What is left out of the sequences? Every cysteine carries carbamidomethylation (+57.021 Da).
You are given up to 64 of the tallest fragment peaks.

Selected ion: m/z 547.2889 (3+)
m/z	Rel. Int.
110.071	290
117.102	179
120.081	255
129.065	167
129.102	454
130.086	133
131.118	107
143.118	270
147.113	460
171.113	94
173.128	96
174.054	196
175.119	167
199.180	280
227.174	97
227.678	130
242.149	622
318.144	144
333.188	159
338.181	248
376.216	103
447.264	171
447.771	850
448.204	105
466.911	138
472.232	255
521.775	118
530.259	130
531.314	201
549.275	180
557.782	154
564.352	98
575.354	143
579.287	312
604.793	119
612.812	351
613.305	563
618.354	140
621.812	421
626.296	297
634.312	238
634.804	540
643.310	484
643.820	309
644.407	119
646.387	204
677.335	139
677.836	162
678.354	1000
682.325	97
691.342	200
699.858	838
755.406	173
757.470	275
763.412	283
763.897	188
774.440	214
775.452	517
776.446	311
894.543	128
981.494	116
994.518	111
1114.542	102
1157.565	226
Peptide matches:
#1 AGIIQDTWHK(+43.01)ATQK	strong
Mods: carbamylation on K10 | Molecular formula: C72H114N22O22 | Theoretical neutral mass: 1638.8478 Da | Precursor mass error: -1.8 ppm | Matched intensity: 34% | Bond coverage: 9 of 13 | Protein match: Ribosome-binding protein 1 (RRBP1, Q9P2E9) | Measured neutral mass: 1638.845 Da | Residues the ladder does not order: A1-G2, T7-W8, K10-A11, T12-Q13
Peak annotations:
| m/z | ion |
|---|---|
| 699.858 | y11^2 |
| 242.149 | b3 |
| 634.804 | y10-NH3^2 |
| 643.310 | y10^2 |
| 147.113 | y1 |
| 129.102 | y1-H2O |
| 579.287 | y9^2 |
| 110.071 | H immonium |
| 634.312 | y10-H2O^2 |
| 1157.565 | y9 |
| 691.342 | y11-NH3^2 |
| 755.406 | y6 |
| 129.065 | b2 |
| 618.354 | y5 |
| 466.911 | y11^3 |
| 130.086 | y1-NH3 |
| 521.775 | y8^2 |
| 376.216 | y3 |

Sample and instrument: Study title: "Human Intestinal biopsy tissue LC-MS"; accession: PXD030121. The origin of the sample is Homo sapiens. Biopsy ground in liquid nitrogen, TCA/acetone precipitation, urea solubilisation, reduction/alkylation, trypsin digestion; EASY-nLC 1200 nanoflow LC, Orbitrap Exploris 480, label-free. Recorded for this sample: material: colon biopsy tissue; clinical group: severe ulcerative colitis; treatment: none (no infliximab history). Enzymatic digestion was performed using trypsin. Setup: Orbitrap Exploris 480, HCD.